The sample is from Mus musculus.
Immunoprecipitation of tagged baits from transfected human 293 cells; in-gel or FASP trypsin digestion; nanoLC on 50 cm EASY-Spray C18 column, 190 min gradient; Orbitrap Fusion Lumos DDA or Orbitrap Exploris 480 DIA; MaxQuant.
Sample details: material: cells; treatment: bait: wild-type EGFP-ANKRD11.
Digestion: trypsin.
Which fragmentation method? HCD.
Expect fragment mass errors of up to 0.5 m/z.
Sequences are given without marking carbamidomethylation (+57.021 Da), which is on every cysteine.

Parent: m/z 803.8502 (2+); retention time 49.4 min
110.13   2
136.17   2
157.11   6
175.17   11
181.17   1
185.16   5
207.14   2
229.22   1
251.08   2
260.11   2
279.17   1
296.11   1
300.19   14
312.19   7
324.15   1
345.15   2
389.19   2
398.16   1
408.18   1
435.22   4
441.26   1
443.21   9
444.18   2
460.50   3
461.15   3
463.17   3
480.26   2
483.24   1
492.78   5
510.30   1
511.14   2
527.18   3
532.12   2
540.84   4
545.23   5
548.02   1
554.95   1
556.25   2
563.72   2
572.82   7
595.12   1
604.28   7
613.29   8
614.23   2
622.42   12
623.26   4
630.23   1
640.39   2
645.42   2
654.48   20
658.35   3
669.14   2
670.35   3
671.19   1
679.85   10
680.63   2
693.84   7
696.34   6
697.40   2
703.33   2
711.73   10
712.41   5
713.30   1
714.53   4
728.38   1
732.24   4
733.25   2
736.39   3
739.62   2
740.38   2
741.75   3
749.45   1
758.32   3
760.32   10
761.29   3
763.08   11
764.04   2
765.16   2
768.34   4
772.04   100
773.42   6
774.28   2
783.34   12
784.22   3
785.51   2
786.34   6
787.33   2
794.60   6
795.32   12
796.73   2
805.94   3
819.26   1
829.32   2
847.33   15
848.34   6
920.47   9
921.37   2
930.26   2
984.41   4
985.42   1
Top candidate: ALDYCHSM[Oxidation]GIMHR (confidence 99%)
Elemental formula: C66H103N21O20S3; Theoretical neutral mass: 1605.6850 Da; Matched intensity: 28%; Bonds covered: 10 of 12; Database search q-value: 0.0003; Species: Mus musculus; Order not shown by the fragments: H6-M8
Assignments: 110.13 -> imm H, 136.17 -> imm Y, 175.17 -> y1, 185.16 -> b2, 300.19 -> b3, 312.19 -> y2, 435.22 -> a4, 443.21 -> y3, 444.18 -> y3 iso1, 463.17 -> b4, 556.25 -> y4, 613.29 -> y5, 614.23 -> y5 iso1, 623.26 -> b5, 654.48 -> y10++, 711.73 -> y11++, 760.32 -> y6 or b6, 768.34 -> y12++, 847.33 -> b7 or y7, 984.41 -> y8, 985.42 -> y8 iso1